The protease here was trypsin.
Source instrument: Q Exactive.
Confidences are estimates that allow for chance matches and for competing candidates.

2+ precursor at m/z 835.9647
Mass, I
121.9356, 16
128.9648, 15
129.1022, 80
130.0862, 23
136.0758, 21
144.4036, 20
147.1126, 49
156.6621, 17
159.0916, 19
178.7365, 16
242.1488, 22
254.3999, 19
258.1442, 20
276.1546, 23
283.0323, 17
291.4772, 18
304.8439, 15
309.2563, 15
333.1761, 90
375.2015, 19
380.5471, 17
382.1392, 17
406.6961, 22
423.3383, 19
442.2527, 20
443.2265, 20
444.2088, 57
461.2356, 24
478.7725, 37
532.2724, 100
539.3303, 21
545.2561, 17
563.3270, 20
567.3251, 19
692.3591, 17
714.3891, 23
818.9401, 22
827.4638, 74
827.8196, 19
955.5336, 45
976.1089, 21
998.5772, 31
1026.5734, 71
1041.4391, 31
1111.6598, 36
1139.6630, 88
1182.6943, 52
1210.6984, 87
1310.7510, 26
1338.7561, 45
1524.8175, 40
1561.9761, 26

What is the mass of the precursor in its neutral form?
A neutral mass of 1669.915 Da follows from (m/z − 1.00728) × 2.

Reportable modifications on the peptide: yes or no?
None to report.

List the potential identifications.
1. APLREFIQALAQGEK [99%]

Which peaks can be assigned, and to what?
mz,ion
129.1022,y1-H2O
130.0862,y1-NH3
147.1126,y1
242.1488,internal IQ
258.1442,y2-H2O
276.1546,y2
333.1761,y3
443.2265,y4-H2O
444.2088,y4-NH3
461.2356,y4
532.2724,y5
539.3303,a5
567.3251,b5
714.3891,b6
955.5336,b8
998.5772,a9
1026.5734,b9
1111.6598,a10
1139.6630,b10
1182.6943,a11
1210.6984,b11
1310.7510,a12
1338.7561,b12
1524.8175,b14

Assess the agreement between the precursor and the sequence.
Theoretical m/z 835.9649; mass error -0.2 ppm.

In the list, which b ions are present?
b5, b6, b8, b9, b10, b11, b12 and b14.

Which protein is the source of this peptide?
Serine hydroxymethyltransferase (SHMT1, A0A671WIA5), residues 444 to 458.